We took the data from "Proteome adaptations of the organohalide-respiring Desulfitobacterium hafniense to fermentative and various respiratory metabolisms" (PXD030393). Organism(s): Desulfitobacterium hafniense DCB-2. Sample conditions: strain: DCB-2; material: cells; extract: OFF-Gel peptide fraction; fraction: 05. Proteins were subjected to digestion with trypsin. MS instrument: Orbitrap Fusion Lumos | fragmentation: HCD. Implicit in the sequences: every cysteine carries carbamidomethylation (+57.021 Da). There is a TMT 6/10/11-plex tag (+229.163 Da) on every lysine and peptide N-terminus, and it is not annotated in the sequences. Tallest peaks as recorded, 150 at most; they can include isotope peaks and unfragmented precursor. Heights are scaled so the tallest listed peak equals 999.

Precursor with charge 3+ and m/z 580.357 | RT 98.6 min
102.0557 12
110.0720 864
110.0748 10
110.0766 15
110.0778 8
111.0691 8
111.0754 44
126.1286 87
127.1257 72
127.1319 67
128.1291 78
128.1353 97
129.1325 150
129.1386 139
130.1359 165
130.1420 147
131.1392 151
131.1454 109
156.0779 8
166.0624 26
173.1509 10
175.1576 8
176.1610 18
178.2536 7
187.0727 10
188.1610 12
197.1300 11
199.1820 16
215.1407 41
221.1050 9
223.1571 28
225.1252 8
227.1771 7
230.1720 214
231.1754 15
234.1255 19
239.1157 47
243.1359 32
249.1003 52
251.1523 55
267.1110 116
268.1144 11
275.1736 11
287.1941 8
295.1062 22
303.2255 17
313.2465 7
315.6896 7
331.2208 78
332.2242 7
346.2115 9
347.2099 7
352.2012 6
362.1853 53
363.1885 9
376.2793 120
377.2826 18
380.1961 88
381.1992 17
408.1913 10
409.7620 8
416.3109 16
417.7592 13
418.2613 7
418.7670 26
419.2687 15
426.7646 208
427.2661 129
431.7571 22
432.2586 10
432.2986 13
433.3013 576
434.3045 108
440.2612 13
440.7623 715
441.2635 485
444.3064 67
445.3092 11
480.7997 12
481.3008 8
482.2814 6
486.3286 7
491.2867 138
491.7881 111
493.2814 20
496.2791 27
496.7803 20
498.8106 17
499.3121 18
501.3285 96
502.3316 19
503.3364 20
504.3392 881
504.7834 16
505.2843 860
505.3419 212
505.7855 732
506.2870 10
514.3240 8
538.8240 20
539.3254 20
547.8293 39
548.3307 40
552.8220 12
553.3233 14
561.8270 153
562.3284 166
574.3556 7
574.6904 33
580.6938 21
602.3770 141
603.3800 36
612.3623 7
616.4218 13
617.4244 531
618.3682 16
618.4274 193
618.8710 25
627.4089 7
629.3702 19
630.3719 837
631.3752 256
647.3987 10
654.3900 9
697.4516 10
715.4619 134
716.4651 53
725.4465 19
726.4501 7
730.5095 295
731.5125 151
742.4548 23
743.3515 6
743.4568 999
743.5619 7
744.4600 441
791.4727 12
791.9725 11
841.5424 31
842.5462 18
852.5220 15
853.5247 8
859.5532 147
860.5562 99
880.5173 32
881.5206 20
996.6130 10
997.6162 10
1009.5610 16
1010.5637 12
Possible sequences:
* TIGELHELLAGK, 99%
Modifications: only the fixed ones | Calculated mass: 1738.0395 Da | Explained intensity: 90% | Bond coverage: 11 of 11 | From protein: Glutamyl-tRNA(Gln) amidotransferase subunit A (gatA, B8FP46) | Observed mass: 1738.049 Da
Labelled peaks: b5+ 743.4568, y3+ 504.3392, H immonium 110.0720, b7++ 505.2843, b4+ 630.3719, b7++ M+1 505.7855, b6++ 440.7623, y2+ 433.3013, y4+ 617.4244, b6++ M+1 441.2635, b5+ M+1 744.4600, y5+ 730.5095, b4+ M+1 631.3752, cleaved tag 230.1720, y3+ M+1 505.3419, y4+ M+1 618.4274, b8++ M+1 562.3284, reporter 130.1359, b8++ 561.8270, y5+ M+1 731.5125, reporter 131.1392, reporter 129.1325, y6+ 859.5532, reporter 130.1420, a4+ 602.3770, reporter 129.1386, a5+ 715.4619, y1+ 376.2793, HE internal 267.1110, reporter 131.1454, y2+ M+1 434.3045, y6+ M+1 860.5562, reporter 128.1353, b3+ 501.3285, ELH internal 380.1961, reporter 126.1286, b1+ 331.2208, reporter 128.1291, reporter 127.1257, reporter 127.1319, b2+ 444.3064, LH internal 251.1523, ELH-H2O internal 362.1853, a5+ M+1 716.4651, HE-H2O internal 249.1003, HE-CO internal 239.1157, EL-CO internal 215.1407, a4+ M+1 603.3800, b6+ 880.5173, EL internal 243.1359, y6-H2O+ 841.5424, LH-CO internal 223.1571, b7-H2O++ 496.2791, b6-H2O++ 431.7571, b7-H2O++ M+1 496.7803, LHEL internal 493.2814, b6+ M+1 881.5206, b5-H2O+ 725.4465, b3+ M+1 502.3316, y7++ M+1 499.3121, y1+ M+1 377.2826, y6-H2O+ M+1 842.5462, ELH internal M+1 381.1992, y7++ 498.8106, a1+ 303.2255, LL-CO internal 199.1820, b7+ 1009.5610, a2+ 416.3109, b9++ 618.3682, a6+ 852.5220, cleaved tag M+1 231.1754, b8-H2O++ M+1 553.3233, b8-H2O++ 552.8220, E immonium 102.0557, b7+ M+1 1010.5637, HE internal M+1 268.1144, b2+ M+1 445.3092, b7++ M+2 506.2870, y7+ M+1 997.6162, GE internal 187.0727, y7+ 996.6130, b6-H2O++ M+1 432.2586, ELH-H2O internal M+1 363.1885, a6+ M+1 853.5247, EL-H2O internal 225.1252, b4-H2O+ 612.3623, b5-H2O+ M+1 726.4501, b1+ M+1 332.2242, y3-H2O+ 486.3286, LL internal 227.1771, p-H2O+++ 574.3556